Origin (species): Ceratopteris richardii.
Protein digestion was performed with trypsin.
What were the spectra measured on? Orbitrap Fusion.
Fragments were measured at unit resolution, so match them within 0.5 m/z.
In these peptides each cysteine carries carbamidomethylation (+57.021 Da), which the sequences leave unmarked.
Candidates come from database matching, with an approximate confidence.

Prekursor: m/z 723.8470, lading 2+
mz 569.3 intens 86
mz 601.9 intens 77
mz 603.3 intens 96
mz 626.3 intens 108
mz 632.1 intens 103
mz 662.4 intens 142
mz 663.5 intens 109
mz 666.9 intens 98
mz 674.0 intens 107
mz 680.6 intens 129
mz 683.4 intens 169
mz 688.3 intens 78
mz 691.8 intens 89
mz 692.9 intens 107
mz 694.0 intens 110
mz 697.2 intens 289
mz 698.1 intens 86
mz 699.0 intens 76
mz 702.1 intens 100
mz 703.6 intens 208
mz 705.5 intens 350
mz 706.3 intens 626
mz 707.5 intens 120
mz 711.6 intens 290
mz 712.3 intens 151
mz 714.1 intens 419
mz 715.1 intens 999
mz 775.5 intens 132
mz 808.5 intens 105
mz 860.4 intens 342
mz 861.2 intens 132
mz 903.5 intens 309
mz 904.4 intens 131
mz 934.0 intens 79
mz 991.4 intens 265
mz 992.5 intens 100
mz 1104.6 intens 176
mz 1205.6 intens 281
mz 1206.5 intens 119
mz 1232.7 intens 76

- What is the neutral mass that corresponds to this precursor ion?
  1445.679 Da, found by subtracting 1.00728 from the m/z and multiplying the difference by 2.

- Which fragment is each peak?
  697.2 y5, 860.4 y6 +Y, 991.4 y7 +M, 1104.6 y8 +L, 1205.6 y9 +T, 603.3 y9²⁺, 569.3 b5-H2O, 715.1 precursor-H2O²⁺, 698.1 y5+i, 861.2 y6+i, 992.5 y7+i, 1206.5 y9+i

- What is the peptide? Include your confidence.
  LQTLMYNNM[Oxidation]FR [0.99]

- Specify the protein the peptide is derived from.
  trans-cinnamate 4-monooxygenase (KP509_32G042900, A0A8T2QUB8), residues 185 to 195.

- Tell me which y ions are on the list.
  y5, y6, y7, y8 and y9.

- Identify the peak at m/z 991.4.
  m/z 991.4 = y7; the last 7 residues (MYNNMFR), charge 1+.